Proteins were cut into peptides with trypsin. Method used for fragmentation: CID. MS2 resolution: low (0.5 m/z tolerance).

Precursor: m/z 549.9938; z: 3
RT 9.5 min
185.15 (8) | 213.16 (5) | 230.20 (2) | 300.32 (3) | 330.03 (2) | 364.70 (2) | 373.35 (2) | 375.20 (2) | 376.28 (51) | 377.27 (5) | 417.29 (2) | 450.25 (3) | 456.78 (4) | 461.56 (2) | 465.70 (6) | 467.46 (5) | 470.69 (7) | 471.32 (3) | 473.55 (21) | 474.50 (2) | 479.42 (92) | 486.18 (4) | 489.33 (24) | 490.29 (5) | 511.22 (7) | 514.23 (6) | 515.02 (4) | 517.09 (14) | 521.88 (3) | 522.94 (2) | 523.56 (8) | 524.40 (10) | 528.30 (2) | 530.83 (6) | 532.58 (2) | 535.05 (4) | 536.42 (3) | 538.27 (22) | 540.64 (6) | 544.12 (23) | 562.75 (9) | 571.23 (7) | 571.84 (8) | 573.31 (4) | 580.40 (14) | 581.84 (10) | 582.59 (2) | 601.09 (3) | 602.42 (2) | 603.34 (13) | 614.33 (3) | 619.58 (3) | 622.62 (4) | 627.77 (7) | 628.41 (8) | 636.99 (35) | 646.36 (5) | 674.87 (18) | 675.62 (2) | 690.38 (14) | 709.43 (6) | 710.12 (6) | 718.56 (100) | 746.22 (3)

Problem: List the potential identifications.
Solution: VLSGEDK(+229.16)SNIK(+229.16), probability 0.99

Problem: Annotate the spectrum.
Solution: 185.15 = a2, 213.16 = b2, 376.28 = y1, 377.27 = y1+i, 479.42 = y9^3, 486.18 = b5, 489.33 = y2, 490.29 = y2+i, 517.09 = y10^3, 523.56 = b8^2, 524.40 = y5^2, 544.12 = parent-18^3, 580.40 = b9^2, 581.84 = y6^2, 603.34 = y3, 636.99 = b10^2, 674.87 = y8^2, 690.38 = y4, 718.56 = y9^2